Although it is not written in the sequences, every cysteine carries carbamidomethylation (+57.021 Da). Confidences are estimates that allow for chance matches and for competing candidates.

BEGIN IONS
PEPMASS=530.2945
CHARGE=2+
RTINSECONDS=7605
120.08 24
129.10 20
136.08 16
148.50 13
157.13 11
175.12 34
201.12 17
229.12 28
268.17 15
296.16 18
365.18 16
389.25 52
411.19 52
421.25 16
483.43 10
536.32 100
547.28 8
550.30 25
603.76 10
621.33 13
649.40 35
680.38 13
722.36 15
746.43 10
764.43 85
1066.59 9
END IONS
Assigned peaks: 120.08 is imm(F) | 175.12 is y1 | 201.12 is int(ID-CO) | 229.12 is int(ID) | 268.17 is a3 | 296.16 is b3 | 389.25 is y3 | 411.19 is b4 | 536.32 is y4 | 649.40 is y5 | 746.43 is y6-H2O | 764.43 is y6
Possible sequences: {"[Gln->pyro-Glu]-QAIDLFTLR": "99%"}
Molecular formula: C49H78N12O14
Monoisotopic mass: 1058.5760 Da
Explained intensity: 71%
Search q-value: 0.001
Neutral mass: 1058.574 Da

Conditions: The protease here was trypsin. The measurements used Orbitrap Exploris 480 as the mass spectrometer and HCD for fragmentation.